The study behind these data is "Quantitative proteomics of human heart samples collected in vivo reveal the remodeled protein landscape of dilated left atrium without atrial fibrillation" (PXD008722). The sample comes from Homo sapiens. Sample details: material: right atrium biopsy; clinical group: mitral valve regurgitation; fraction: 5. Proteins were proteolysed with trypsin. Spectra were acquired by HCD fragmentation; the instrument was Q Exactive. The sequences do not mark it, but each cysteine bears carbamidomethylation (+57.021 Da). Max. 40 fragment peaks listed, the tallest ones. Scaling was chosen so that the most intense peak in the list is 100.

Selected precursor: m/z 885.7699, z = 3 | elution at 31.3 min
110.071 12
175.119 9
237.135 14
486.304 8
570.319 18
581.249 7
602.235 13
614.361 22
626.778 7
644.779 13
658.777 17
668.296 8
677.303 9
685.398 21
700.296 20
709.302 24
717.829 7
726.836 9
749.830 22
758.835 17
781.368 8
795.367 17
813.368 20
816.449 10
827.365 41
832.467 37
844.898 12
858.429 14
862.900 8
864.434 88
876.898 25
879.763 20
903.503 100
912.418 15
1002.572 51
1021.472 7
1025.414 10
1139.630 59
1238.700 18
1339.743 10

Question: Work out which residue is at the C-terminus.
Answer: Arginine [R].

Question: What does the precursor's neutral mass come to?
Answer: Result 2654.288 Da; calc: (m/z − 1.00728) × 3.

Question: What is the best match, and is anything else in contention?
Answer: {"CTYRPAM[+15.9949]EGPHTVHVAFAGAPITR": "almost certain, 99%"}

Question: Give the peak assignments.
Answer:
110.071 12 imm(H)
175.119 9 y1+
237.135 14 internal VH
486.304 8 y4+
570.319 18 y11++
581.249 7 b4+
602.235 13 n/a
614.361 22 y6+
626.778 7 n/a
644.779 13 n/a
658.777 17 b11++
668.296 8 n/a
677.303 9 n/a
685.398 21 y7+
700.296 20 b12-H2O++
709.302 24 b12++
717.829 7 n/a
726.836 9 n/a
749.830 22 b13-H2O++
758.835 17 b13++
781.368 8 n/a
795.367 17 n/a
813.368 20 n/a
816.449 10 n/a
827.365 41 b14++
832.467 37 y8+
844.898 12 n/a
858.429 14 n/a
862.900 8 n/a
864.434 88 precursor-CH4SO+++
876.898 25 b15++
879.763 20 precursor-H2O+++
903.503 100 y9+
912.418 15 b16++
1002.572 51 y10+
1021.472 7 b18++
1025.414 10 b8+
1139.630 59 y11+
1238.700 18 y12+
1339.743 10 y13+

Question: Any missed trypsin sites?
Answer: No, none.

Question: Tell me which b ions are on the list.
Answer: b4, b8, b11, b12, b13, b14, b15, b16 and b18.

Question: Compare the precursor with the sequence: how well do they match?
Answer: The m/z calculates to 885.7688, so the error is +1.2 ppm.

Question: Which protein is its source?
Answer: Filamin-C (FLNC, Q14315), residues 438 to 461.